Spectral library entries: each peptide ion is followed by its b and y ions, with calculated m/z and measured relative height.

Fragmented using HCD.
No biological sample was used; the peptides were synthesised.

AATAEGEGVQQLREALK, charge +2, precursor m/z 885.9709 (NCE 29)
[143.081 8] = b(2)
[147.113 36] = y(1)
[244.129 32] = b(3)
[260.197 30] = y(2)
[315.166 21] = b(4)
[331.234 23] = y(3)
[444.209 28] = b(5)
[460.277 12] = y(4)
[501.230 7] = b(6)
[571.338 10] = y(10)^2
[616.378 37] = y(5)
[630.273 18] = b(7)
[635.859 7] = y(11)^2
[656.336 4] = b(13)^2
[664.370 66] = y(12)^2
[687.294 14] = b(8)
[720.857 23] = b(14)^2
[728.891 26] = y(13)^2
[729.462 18] = y(6)
[756.376 36] = b(15)^2
[764.410 51] = y(14)^2
[786.363 19] = b(9)
[812.918 14] = b(16)^2
[814.934 100] = y(15)^2
[850.452 17] = y(16)^2
[857.520 30] = y(7)
[914.421 9] = b(10)
[985.579 64] = y(8)
[1042.480 10] = b(11)
[1084.647 12] = y(9)
[1141.669 82] = y(10)
[1155.564 8] = b(12)
[1270.711 19] = y(11)
[1311.665 13] = b(13)
[1327.733 72] = y(12)
[1440.708 15] = b(14)
[1456.775 33] = y(13)
[1511.745 20] = b(15)
[1527.812 8] = y(14)
[1624.829 24] = b(16)

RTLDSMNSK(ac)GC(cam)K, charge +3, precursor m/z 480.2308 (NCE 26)
[147.113 16] = y(1)
[307.143 4] = y(2)
[311.155 3] = y(5)^2
[364.165 45] = y(3)
[368.176 7] = y(6)^2
[371.240 10] = b(3)
[453.211 6] = b(8)^2
[486.267 39] = b(4)
[534.270 22] = y(4)
[573.299 100] = b(5)
[621.302 49] = y(5)
[704.340 36] = b(6)
[735.345 59] = y(6)
[818.383 15] = b(7)
[905.415 13] = b(8)

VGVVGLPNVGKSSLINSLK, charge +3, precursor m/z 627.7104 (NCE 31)
[147.113 4] = y(1)
[157.097 9] = b(2)
[256.166 26] = b(3)
[260.197 1] = y(2)
[347.229 2] = y(3)
[355.234 3] = b(4)
[412.255 2] = b(5)
[461.272 6] = y(4)
[525.340 4] = b(6)
[574.356 5] = y(5)
[622.392 2] = b(7)
[630.370 2] = y(12)^2
[678.896 100] = y(13)^2
[687.440 3] = y(6)
[735.438 10] = y(14)^2
[736.435 3] = b(8)
[763.949 16] = y(15)^2
[774.472 6] = y(7)
[813.483 20] = y(16)^2
[861.504 15] = y(8)
[863.017 1] = y(17)^2
[891.528 8] = y(18)^2
[892.525 3] = b(10)
[1259.732 3] = y(12)
[1356.785 12] = y(13)

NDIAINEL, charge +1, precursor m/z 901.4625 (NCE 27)
[230.077 17] = b(2)
[261.145 3] = y(2)
[343.161 60] = b(3)
[375.187 10] = y(3)
[414.198 100] = b(4)
[488.271 6] = y(4)
[527.282 18] = b(5)
[559.309 4] = y(5)
[641.325 4] = b(6)
[672.393 1] = y(6)
[770.368 14] = b(7)

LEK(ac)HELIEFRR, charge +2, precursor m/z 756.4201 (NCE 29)
[175.119 40] = y(1)
[243.134 3] = b(2)
[413.239 13] = b(3)
[478.288 15] = y(3)
[550.298 24] = b(4)
[635.357 100] = y(9)^2
[679.341 13] = b(5)
[699.878 11] = y(10)^2
[720.415 4] = y(5)
[792.425 13] = b(6)
[833.499 11] = y(6)
[905.509 9] = b(7)
[962.542 4] = y(7)
[1034.552 10] = b(8)
[1337.721 26] = b(10)

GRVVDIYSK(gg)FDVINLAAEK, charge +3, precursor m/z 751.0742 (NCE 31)
[147.113 15] = y(1)
[214.130 3] = b(2)
[276.155 13] = y(2)
[313.198 2] = b(3)
[347.193 24] = y(3)
[402.224 2] = b(7)^2
[412.267 14] = b(4)
[418.230 26] = y(4)
[445.740 2] = b(8)^2
[527.294 67] = b(5)
[531.314 15] = y(5)
[560.306 2] = y(10)^2
[566.809 9] = b(9)^2
[640.378 76] = b(6)
[645.357 48] = y(6)
[681.375 16] = y(11)^2
[697.857 14] = b(11)^2
[724.891 14] = y(12)^2
[747.391 8] = b(12)^2
[758.441 59] = y(7)
[803.441 100] = b(7)
[803.933 5] = b(13)^2
[806.422 6] = y(13)^2
[857.509 40] = y(8)
[860.954 6] = b(14)^2
[890.473 51] = b(8)
[917.497 6] = b(15)^2
[972.536 77] = y(9)
[1019.546 2] = y(17)^2
[1119.604 74] = y(10)
[1132.611 12] = b(9)
[1361.742 4] = y(11)
[1448.774 5] = y(12)

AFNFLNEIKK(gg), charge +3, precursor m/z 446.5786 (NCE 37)
[219.113 45] = b(2)
[261.156 62] = y(1)
[333.156 19] = b(3)
[389.251 100] = y(2)
[502.335 44] = y(3)
[631.377 39] = y(4)
[745.420 47] = y(5)
[858.504 21] = y(6)
[1005.573 8] = y(7)

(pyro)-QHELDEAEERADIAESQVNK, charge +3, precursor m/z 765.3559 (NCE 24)
[147.113 10] = y(1)
[249.098 74] = b(2)
[261.156 28] = y(2)
[360.224 8] = y(3)
[378.141 85] = b(3)
[488.283 2] = y(4)
[491.225 35] = b(4)
[575.315 13] = y(5)
[606.252 33] = b(5)
[610.763 9] = b(10)^2
[615.826 8] = y(11)^2
[646.281 7] = b(11)^2
[680.347 34] = y(12)^2
[703.795 36] = b(12)^2
[735.294 19] = b(6)
[744.868 17] = y(13)^2
[760.337 31] = b(13)^2
[775.394 20] = y(7)
[780.387 40] = y(14)^2
[795.855 15] = b(14)^2
[806.332 10] = b(7)
[844.908 52] = y(15)^2
[860.376 21] = b(15)^2
[888.479 14] = y(8)
[902.421 100] = y(16)^2
[903.892 9] = b(16)^2
[935.374 8] = b(8)
[958.963 67] = y(17)^2
[967.922 12] = b(17)^2
[1003.505 4] = y(9)
[1017.456 9] = b(18)^2
[1023.485 65] = y(18)^2
[1064.417 4] = b(9)
[1519.666 3] = b(13)

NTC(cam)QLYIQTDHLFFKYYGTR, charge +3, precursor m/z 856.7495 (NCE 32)
[175.119 23] = y(1)
[216.098 40] = b(2)
[276.167 3] = y(2)
[333.188 11] = y(3)
[376.129 20] = b(3)
[496.251 15] = y(4)
[504.187 12] = b(4)
[617.271 17] = b(5)
[659.315 24] = y(5)
[666.348 24] = y(10)^2
[723.862 5] = y(11)^2
[774.386 23] = y(12)^2
[787.410 19] = y(6)
[838.415 39] = y(13)^2
[894.957 57] = y(14)^2
[934.478 21] = y(7)
[976.489 100] = y(15)^2
[1033.031 44] = y(16)^2
[1081.547 47] = y(8)
[1097.060 23] = y(17)^2
[1177.075 16] = y(18)^2
[1194.631 19] = y(9)
[1331.690 17] = y(10)
[1547.764 5] = y(12)

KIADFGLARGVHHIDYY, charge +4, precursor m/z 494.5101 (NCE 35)
[182.081 100] = y(1)
[242.186 8] = b(2)
[313.223 2] = b(3)
[345.145 7] = y(2)
[428.250 10] = b(4)
[468.262 14] = b(13)^3
[505.956 4] = b(14)^3
[544.299 79] = b(15)^3
[564.830 2] = b(11)^2
[575.319 1] = b(5)
[598.653 4] = b(16)^3
[632.340 1] = b(6)
[633.359 30] = b(12)^2
[700.857 2] = y(12)^2
[701.889 9] = b(13)^2
[815.944 5] = b(15)^2
[816.461 5] = b(8)

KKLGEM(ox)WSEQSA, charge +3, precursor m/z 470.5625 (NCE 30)
[129.102 19] = b(2)^2
[177.087 100] = y(2)
[257.197 5] = b(2)
[305.146 2] = y(3)
[352.194 1] = b(6)^2
[370.281 4] = b(3)
[445.234 6] = b(7)^2
[488.750 16] = b(8)^2
[553.271 43] = b(9)^2
[556.345 3] = b(5)
[617.300 28] = b(10)^2
[660.816 6] = b(11)^2
[703.381 3] = b(6)
[889.460 3] = b(7)
[976.492 3] = b(8)
[1105.535 3] = b(9)

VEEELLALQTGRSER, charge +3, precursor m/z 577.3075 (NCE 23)
[229.118 30] = b(2)
[358.161 4] = b(3)
[417.215 3] = y(7)^2
[473.757 6] = y(8)^2
[487.203 3] = b(4)
[509.275 19] = y(9)^2
[565.817 23] = y(10)^2
[600.288 3] = b(5)
[622.359 16] = y(11)^2
[686.881 19] = y(12)^2
[713.372 2] = b(6)
[751.402 100] = y(13)^2
[815.923 26] = y(14)^2

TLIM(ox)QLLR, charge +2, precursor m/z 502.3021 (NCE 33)
[175.119 31] = y(1)
[215.139 60] = b(2)
[288.203 15] = y(2)
[328.223 9] = b(3)
[338.694 11] = y(5)^2
[395.236 27] = y(6)^2
[401.287 12] = y(3)
[451.778 4] = y(7)^2
[475.258 2] = b(4)
[529.346 50] = y(4)
[603.317 2] = b(5)
[676.381 90] = y(5)
[789.465 100] = y(6)
[902.549 4] = y(7)

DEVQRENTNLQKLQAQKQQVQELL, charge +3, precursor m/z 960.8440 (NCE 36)
[132.102 31] = y(1)
[245.077 96] = b(2)
[245.186 48] = y(2)
[344.145 21] = b(3)
[374.229 4] = y(3)
[436.199 9] = b(7)^2
[486.723 21] = b(8)^2
[502.287 11] = y(4)
[543.744 22] = b(9)^2
[600.286 52] = b(10)^2
[628.305 29] = b(5)
[664.315 12] = b(11)^2
[728.363 13] = b(12)^2
[757.348 30] = b(6)
[784.905 100] = b(13)^2
[848.934 44] = b(14)^2
[871.390 35] = b(7)
[884.453 19] = b(15)^2
[948.482 30] = b(16)^2
[972.438 36] = b(8)
[985.568 10] = y(8)
[1012.530 24] = b(17)^2
[1076.559 19] = b(18)^2
[1086.481 80] = b(9)
[1140.588 25] = b(19)^2
[1190.122 21] = b(20)^2
[1199.565 48] = b(10)
[1327.624 60] = b(11)
[1455.719 10] = b(12)